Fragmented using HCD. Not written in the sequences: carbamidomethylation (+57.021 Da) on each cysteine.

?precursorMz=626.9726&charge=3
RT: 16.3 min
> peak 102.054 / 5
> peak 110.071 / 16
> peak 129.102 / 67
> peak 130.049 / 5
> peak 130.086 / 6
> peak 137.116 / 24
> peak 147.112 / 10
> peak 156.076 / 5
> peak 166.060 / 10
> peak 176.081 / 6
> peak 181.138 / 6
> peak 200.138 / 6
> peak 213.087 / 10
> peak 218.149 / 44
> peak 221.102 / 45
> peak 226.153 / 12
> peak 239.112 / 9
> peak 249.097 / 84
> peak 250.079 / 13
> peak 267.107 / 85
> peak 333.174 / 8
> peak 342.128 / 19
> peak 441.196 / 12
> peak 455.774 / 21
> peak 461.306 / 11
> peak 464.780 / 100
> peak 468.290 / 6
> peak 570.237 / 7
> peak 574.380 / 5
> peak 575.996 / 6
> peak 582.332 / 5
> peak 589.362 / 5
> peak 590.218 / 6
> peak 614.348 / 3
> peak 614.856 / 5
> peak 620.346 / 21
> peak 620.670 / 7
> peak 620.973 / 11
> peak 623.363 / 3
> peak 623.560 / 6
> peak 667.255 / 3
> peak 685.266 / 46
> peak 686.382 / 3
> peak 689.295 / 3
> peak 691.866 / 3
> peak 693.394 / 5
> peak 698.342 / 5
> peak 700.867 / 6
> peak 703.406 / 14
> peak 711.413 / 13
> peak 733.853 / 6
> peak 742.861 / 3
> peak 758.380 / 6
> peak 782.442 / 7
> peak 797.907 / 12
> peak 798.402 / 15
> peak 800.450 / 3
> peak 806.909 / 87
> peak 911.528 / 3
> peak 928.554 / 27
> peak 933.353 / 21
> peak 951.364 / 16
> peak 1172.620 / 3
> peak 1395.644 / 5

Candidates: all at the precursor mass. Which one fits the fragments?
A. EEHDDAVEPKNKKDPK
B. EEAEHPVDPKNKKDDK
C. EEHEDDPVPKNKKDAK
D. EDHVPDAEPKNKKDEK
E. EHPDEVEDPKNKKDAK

E, peptide EHPDEVEDPKNKKDAK. b and y ion matches: 1 for A, 1 for B, 9 for C, 1 for D and 13 for E.

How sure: 90%
Explained peaks: a1 102.054, imm H 110.071, y1-H2O 129.102, y1-NH3 130.086, y1 147.112, y2-H2O 200.138, int(PD) 213.087, y2 218.149, int(PK) 226.153, a2 239.112, b2-H2O 249.097, b2 267.107, y3 333.174, int(PDE) 342.128, int(PDEV) 441.196, y8-H2O^2 455.774, y8^2 464.780, int(PKNK) 468.290, int(PDEVE) 570.237, y5 589.362, b5-H2O 590.218, precursor-H2O^3 620.973, int(PDEVED) 685.266, y6-NH3 686.382, y12-H2O^2 691.866, y12^2 700.867, y6 703.406, int(PKNKKD) 711.413, y13^2 758.380, y14-H2O^2 797.907, y14-NH3^2 798.402, y14^2 806.909, y8-NH3 911.528, y8 928.554, b8-H2O 933.353, b8 951.364, y10 1172.620